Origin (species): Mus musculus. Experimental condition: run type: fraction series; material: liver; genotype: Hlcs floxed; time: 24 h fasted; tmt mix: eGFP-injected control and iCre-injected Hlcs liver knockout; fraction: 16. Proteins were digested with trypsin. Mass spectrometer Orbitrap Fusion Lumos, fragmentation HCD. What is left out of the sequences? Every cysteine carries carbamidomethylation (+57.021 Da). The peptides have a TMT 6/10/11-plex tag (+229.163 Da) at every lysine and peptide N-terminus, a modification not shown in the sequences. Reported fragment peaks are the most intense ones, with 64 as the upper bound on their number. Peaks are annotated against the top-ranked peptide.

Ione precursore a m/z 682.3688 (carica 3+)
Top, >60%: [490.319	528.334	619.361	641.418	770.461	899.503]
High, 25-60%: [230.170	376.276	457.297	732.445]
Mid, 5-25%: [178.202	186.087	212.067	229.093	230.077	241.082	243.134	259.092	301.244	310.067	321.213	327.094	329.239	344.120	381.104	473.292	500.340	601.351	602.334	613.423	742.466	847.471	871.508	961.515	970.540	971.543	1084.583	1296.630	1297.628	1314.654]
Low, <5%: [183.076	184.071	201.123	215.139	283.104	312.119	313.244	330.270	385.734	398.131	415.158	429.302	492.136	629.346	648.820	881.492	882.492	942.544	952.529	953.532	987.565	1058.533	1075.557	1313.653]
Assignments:
376.276 y1
490.319 y2
619.361 y3
732.445 y4
847.471 y5
961.515 y6
1075.557 y7
329.239 b1
457.297 b2
528.334 b3
641.418 b4
770.461 b5
899.503 b6
970.540 b7
1084.583 b8
1313.653 b10
473.292 y2-NH3
601.351 y3-H2O
602.334 y3-NH3
1058.533 y7-NH3
881.492 b6-H2O
952.529 b7-H2O
1296.630 b10-NH3
301.244 a1
429.302 a2
500.340 a3
613.423 a4
742.466 a5
871.508 a6
942.544 a7
186.087 int AN
215.139 int LE-CO
229.093 int NN
230.077 int ND
241.082 int EE-H2O
243.134 int LE
259.092 int EE
344.120 int NND
415.158 int ANND
230.170 whole tag
953.532 b7-H2O iso1
971.543 b7 iso1
1297.628 b10-NH3 iso1
Candidate: VQALEEANNDLENK (confident)
Mods: only the fixed ones
Molecular formula: C81[13C]8H147N21[15N]2O31
Monoisotopic mass: 2044.0842 Da
Precursor mass error: +0.2 ppm
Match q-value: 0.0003
Protein match: Keratin, type I cytoskeletal 9 (KRT9, P35527)
Location: 171-184
Organism: Homo sapiens
Neutral mass: 2044.085 Da